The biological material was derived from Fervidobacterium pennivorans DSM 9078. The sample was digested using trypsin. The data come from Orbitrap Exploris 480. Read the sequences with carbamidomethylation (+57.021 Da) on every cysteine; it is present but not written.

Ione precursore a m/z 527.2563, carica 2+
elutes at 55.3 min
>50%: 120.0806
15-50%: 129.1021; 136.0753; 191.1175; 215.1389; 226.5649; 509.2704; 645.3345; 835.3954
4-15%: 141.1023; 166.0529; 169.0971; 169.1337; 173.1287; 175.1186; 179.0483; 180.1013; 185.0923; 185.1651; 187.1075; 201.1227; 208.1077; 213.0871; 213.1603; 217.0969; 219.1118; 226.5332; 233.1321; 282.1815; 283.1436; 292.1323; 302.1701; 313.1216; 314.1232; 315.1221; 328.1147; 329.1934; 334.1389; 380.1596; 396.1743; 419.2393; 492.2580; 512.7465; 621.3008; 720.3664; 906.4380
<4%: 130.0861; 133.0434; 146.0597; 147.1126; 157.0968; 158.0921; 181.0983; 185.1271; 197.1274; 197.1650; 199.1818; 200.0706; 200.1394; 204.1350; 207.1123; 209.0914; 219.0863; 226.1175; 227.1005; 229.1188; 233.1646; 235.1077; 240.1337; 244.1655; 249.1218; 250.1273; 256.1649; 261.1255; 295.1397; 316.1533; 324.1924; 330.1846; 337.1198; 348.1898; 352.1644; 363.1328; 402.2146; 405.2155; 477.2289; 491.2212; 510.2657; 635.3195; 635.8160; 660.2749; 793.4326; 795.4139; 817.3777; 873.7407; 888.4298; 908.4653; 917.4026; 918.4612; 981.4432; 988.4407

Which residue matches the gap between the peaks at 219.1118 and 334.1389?
For a gap of 115.0271, the match is aspartate (D), with residue mass 115.0269.

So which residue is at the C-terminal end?
Arginine, R.

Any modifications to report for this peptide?
The answer is no.

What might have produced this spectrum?
FADVESVMR
Probability correct: 99%

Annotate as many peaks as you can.
120.0806 (F immonium), 158.0921 (y1-NH3), 175.1186 (y1), 191.1175 (a2), 219.1118 (b2), 334.1389 (b3), 492.2580 (y4), 621.3008 (y5), 720.3664 (y6), 817.3777 (y7-H2O), 835.3954 (y7), 888.4298 (y8-H2O), 906.4380 (y8)